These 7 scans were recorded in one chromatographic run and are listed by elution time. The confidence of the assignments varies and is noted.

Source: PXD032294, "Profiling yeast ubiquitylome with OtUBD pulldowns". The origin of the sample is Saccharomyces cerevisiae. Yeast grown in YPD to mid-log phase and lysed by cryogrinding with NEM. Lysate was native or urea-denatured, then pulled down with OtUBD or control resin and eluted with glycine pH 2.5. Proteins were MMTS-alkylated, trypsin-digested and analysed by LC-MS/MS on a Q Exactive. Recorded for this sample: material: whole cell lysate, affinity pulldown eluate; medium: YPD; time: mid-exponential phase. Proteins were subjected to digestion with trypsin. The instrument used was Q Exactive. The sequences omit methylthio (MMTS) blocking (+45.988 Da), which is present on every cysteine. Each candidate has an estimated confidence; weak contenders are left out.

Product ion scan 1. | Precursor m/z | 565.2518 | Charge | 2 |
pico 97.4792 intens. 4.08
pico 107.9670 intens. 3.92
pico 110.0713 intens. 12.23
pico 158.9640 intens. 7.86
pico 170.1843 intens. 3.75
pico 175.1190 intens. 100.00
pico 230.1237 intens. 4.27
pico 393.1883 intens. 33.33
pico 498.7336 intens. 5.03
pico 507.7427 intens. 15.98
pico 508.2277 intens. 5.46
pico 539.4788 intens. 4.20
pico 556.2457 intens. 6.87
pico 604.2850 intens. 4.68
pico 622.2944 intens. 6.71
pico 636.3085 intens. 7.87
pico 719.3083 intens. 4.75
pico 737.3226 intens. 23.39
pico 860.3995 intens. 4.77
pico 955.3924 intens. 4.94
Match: unidentified

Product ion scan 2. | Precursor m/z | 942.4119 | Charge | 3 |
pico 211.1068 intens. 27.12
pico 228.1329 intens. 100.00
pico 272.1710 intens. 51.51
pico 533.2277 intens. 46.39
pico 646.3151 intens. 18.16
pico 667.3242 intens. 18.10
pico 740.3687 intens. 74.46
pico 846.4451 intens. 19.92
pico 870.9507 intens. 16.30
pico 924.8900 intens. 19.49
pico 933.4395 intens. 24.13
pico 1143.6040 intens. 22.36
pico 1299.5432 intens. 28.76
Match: VQSDQGTEDQQM[Oxidation]EKDQDTVINEDR at M+1
Conf.: possible, 55%
What each peak is: {"b2": 228.1329, "y4": 533.2277, "b12-CH4SO": 1299.5432, "b2-NH3": 211.1068, "y7": 846.4451, "y5": 646.3151}

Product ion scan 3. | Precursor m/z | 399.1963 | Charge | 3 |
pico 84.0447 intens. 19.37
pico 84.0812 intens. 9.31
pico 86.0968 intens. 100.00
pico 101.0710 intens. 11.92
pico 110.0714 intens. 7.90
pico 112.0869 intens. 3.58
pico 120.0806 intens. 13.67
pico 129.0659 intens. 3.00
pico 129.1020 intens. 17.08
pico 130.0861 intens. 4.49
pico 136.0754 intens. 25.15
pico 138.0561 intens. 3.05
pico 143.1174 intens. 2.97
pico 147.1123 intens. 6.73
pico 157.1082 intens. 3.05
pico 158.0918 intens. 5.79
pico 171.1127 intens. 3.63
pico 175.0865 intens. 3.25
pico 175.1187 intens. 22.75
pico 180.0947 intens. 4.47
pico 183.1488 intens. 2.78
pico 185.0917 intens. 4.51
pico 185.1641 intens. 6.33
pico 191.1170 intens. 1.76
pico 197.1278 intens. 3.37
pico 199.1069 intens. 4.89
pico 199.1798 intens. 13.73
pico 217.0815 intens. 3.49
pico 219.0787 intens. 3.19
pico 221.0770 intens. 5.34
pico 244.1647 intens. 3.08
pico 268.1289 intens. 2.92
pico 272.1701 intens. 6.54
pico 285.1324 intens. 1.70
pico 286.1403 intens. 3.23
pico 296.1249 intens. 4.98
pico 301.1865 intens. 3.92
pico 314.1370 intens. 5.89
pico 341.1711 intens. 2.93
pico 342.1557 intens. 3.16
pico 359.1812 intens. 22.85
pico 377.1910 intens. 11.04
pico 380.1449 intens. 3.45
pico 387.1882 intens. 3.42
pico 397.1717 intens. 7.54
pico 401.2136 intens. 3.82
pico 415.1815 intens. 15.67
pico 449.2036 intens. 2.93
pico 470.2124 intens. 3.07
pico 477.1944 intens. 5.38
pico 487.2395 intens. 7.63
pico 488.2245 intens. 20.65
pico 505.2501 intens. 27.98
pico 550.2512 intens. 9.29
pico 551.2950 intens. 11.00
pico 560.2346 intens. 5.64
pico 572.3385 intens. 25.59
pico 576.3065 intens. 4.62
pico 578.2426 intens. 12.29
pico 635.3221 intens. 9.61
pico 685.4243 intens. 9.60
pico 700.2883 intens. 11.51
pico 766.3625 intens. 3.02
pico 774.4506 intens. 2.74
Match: TPSEYIQW[Oxidation]R
Conf.: likely, 75%
What each peak is: {"Imm-L/I": 86.0968, "y3": 505.2501, "Imm-Y": 136.0754, "y2-H2O": 359.1812, "y1": 175.1187, "y3-NH3": 488.2245, "Imm-E-H2O": 84.0447, "b4": 415.1815, "b5": 578.2426, "Imm-Q": 101.0710, "y2": 377.1910, "a5": 550.2512, "y3-H2O": 487.2395, "b4-H2O": 397.1717, "y1-NH3": 158.0918, "b5-H2O": 560.2346, "int(PSEY)": 477.1944, "b2": 199.1069, "int(PS)": 185.0917, "a2": 171.1127, "Imm-R-NH3": 112.0869, "int(SE)": 217.0815, "int(SEY)": 380.1449, "a4": 387.1882, "b3": 286.1403, "y1-H2O": 157.1082, "b3-H2O": 268.1289}

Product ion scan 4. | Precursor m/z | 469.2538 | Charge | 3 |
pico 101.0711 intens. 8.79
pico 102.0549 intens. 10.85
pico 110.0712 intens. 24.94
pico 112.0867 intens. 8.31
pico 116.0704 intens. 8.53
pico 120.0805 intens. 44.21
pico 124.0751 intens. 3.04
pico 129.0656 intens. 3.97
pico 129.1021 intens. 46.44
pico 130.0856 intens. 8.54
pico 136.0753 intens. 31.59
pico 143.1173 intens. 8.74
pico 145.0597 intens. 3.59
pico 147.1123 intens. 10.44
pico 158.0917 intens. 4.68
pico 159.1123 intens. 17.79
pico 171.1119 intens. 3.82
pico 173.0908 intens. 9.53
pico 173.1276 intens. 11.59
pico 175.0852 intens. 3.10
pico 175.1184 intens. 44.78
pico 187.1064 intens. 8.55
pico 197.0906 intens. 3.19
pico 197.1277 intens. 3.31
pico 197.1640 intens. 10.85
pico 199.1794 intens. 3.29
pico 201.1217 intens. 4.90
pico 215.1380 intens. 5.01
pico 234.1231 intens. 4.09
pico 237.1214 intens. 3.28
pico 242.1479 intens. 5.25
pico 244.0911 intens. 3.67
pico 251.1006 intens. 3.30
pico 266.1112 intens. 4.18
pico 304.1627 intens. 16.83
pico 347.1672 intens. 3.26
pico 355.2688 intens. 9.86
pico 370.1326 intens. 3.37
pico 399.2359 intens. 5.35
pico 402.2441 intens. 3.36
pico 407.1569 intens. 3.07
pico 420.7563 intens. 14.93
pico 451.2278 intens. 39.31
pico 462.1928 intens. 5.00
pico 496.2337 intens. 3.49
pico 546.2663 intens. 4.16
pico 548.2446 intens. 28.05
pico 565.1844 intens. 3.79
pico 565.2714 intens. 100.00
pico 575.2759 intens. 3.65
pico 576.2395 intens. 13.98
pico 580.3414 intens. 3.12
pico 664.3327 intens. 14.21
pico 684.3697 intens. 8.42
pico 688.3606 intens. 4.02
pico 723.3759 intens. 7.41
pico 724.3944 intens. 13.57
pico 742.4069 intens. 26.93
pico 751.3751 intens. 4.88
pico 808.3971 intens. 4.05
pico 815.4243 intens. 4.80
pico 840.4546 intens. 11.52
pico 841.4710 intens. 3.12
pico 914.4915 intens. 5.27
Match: KILQN[Deamidated]GSVNFER
Conf.: probable, 85%
Next best: KILQ[Deamidated]NGSVNFER - unlikely, 5%
What each peak is (top candidate): {"y4": 565.2714, "y1": 175.1184, "Imm-F": 120.0805, "y3": 451.2278, "y4-NH3": 548.2446, "b7": 742.4069, "int(SV-CO)": 159.1123, "y2": 304.1627, "y5": 664.3327, "b7-H2O": 724.3944, "Imm-E": 102.0549, "b3": 355.2688, "Imm-Q": 101.0711, "int(SV)": 187.1064, "Imm-R-NH3": 112.0867, "int(LQ)": 242.1479, "y6": 751.3751, "y1-NH3": 158.0917, "y7": 808.3971, "int(QN[Deamidated])": 244.0911, "int(GS)": 145.0597, "b8": 841.4710, "b5-H2O": 580.3414}

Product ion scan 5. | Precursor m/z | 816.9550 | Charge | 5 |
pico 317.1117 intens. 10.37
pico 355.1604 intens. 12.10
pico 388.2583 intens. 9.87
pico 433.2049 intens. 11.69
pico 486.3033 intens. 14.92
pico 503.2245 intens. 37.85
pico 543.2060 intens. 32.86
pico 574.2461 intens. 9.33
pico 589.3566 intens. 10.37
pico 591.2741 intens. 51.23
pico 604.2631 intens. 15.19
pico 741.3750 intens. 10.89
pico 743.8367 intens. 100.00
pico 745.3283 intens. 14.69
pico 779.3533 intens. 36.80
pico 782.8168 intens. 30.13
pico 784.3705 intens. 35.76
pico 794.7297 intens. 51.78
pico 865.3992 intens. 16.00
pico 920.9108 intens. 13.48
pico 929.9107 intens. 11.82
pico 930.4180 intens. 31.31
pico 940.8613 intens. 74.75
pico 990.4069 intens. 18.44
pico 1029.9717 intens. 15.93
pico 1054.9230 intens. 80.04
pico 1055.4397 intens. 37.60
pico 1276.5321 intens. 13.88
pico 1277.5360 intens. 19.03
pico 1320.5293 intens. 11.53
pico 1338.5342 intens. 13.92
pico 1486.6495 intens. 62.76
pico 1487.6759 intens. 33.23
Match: GN[Deamidated]GSSSHGSAHEQTPESNDVEIEATAPIDDNTDDDNKPK at M+1
Conf.: probable, 85%
What each peak is: {"y13²⁺": 743.8367, "b21²⁺": 1054.9230, "b19²⁺": 940.8613, "y13": 1486.6495, "y14²⁺": 779.3533, "int(PESND)": 543.2060, "y17²⁺ 13C": 930.4180, "b16²⁺": 782.8168, "y11 13C": 1277.5360, "b20²⁺": 990.4069, "y16²⁺": 865.3992, "y4": 486.3033, "b14": 1338.5342, "y11": 1276.5321, "y17-H2O²⁺": 920.9108, "y17²⁺": 929.9107, "b14-H2O": 1320.5293, "b4": 317.1117}

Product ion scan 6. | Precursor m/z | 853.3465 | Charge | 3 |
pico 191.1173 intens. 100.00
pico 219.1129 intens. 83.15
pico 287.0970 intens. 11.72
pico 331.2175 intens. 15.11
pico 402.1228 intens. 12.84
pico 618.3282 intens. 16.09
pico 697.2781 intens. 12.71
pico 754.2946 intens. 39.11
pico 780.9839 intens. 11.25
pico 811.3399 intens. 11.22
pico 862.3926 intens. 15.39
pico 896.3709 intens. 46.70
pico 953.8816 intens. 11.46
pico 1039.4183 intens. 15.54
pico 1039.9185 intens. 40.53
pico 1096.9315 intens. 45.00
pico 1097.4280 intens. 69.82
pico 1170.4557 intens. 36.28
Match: FAFN[Deamidated]GNDGNINGDEDDEDASERR
Conf.: likely, 80%
Next best: FAFNGN[Deamidated]DGNINGDEDDEDASERR - unlikely, 5%
Too few site-determining ions to place the modification firmly.
What each peak is (top candidate): {"a2": 191.1173, "b2": 219.1129, "y20²⁺ 13C": 1097.4280, "y16²⁺": 896.3709, "y20²⁺": 1096.9315, "y13²⁺": 754.2946, "y21²⁺": 1170.4557, "y5": 618.3282, "y19²⁺": 1039.4183, "y7": 862.3926, "y2": 331.2175, "int(N[Deamidated]GND)": 402.1228, "y12²⁺": 697.2781, "int(N[Deamidated]GN)": 287.0970, "y17²⁺": 953.8816}

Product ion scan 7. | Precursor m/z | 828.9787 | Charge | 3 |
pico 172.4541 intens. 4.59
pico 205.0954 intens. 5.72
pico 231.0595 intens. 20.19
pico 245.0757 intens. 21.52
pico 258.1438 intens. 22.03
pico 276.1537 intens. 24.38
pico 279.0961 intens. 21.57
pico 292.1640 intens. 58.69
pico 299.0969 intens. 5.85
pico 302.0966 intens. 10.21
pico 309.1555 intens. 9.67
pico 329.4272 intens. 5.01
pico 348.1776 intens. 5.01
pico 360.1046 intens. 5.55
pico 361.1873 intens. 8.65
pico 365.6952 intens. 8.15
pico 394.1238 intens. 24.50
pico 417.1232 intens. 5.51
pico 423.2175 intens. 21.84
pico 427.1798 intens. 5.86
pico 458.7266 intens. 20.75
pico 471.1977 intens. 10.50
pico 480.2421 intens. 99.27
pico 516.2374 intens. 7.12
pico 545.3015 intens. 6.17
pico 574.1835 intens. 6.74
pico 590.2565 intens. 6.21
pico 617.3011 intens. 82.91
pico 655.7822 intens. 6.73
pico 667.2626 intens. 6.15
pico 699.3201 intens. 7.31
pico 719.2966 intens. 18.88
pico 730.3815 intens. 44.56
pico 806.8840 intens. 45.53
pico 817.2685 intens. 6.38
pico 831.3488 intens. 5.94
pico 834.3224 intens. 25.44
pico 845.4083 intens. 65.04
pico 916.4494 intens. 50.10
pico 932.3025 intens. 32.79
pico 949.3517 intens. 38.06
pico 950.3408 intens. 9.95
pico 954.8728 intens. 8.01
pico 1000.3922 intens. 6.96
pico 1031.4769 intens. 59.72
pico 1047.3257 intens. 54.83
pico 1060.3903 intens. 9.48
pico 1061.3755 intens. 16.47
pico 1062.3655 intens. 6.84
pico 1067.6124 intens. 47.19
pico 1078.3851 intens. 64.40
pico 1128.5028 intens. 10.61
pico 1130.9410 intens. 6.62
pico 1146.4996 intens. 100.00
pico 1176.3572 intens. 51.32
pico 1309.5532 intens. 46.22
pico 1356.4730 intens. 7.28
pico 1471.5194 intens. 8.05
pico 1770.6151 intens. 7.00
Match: KYS[Phospho]DNEDDEYDDADLHGFEK
Conf.: probable, 95%
What each peak is: {"y10": 1146.4996, "y4": 480.2421, "y5": 617.3011, "y7": 845.4083, "b9-H3PO4": 1078.3851, "y9": 1031.4769, "b2": 292.1640, "b8": 1047.3257, "b9": 1176.3572, "y8": 916.4494, "y11": 1309.5532, "y6": 730.3815, "b8-H3PO4": 949.3517, "b7": 932.3025, "b7-H3PO4": 834.3224, "int(YDD)": 394.1238, "y2": 276.1537, "y2-H2O": 258.1438, "y3": 423.2175, "int(YD)": 279.0961, "int(ED)": 245.0757, "y8²⁺": 458.7266, "int(DD)": 231.0595, "b6-H3PO4": 719.2966, "y10-H2O": 1128.5028, "int(HGFE)": 471.1977, "int(DDA)": 302.0966, "y5²⁺": 309.1555, "b3-H3PO4": 361.1873, "y6²⁺": 365.6952, "b12-H3PO4": 1471.5194, "b11-H3PO4": 1356.4730, "y9²⁺": 516.2374, "b4": 574.1835, "b6": 817.2685, "b5-H3PO4": 590.2565, "int(GF)": 205.0954, "int(DDAD)": 417.1232}